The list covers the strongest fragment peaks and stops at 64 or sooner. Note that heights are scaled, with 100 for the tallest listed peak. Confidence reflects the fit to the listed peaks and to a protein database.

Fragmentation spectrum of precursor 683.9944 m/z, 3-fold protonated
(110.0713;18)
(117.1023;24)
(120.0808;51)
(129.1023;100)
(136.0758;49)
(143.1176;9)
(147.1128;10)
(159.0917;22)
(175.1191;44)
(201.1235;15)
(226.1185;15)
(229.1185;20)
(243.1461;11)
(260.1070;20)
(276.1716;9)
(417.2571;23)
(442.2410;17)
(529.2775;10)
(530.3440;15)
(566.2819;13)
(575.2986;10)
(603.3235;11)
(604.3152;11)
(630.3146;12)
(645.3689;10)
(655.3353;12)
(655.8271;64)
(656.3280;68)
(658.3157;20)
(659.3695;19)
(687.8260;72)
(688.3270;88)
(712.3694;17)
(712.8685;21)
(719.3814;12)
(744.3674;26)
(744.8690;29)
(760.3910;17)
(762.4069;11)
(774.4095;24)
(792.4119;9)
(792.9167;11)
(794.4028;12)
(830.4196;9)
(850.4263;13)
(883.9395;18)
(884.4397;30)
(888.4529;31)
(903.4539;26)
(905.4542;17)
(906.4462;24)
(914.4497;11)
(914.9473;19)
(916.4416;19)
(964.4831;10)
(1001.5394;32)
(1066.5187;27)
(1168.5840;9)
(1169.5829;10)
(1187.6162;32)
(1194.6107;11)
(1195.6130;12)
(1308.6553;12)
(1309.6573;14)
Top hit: VC[Carbamidomethyl]MEETLWLQDNIRDK (90%)
PTMs: carbamidomethylation on C2 | Theoretical neutral mass: 2048.9659 Da | Matched intensity: 19% | Bonds covered: 8 of 15 | Precursor neutral mass: 2048.961 Da | Order taken from the database: V1-C2, E4-L7, N12-D15
Peak identities:
m/z 147.1128: y1
m/z 645.3689: y5
m/z 760.3910: y6
m/z 888.4529: y7
m/z 1001.5394: y8
m/z 1187.6162: y9
m/z 830.4196: y13²⁺
m/z 260.1070: b2
m/z 129.1023: y1-H2O
m/z 159.0917: imm W

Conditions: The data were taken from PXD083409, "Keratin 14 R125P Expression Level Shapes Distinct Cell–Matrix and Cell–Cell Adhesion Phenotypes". Source organism: Homo sapiens. The study asks how the expression level of the dominant keratin 14 R125P mutation, which causes epidermolysis bullosa simplex, reshapes the adhesome and matrisome. Integrin adhesion complexes were isolated from isogenic human keratinocyte lines expressing defined ratios of wild-type and mutant K14 and quantified by label-free spectral-count proteomics. Recorded for this sample: material: integrin adhesion complexes from keratinocytes; time: 72 h culture; extract: DTBP-crosslinked integrin adhesion complex isolation, in-gel trypsin digestion. Proteins were proteolysed with trypsin. Analysis was carried out on Q Exactive HF.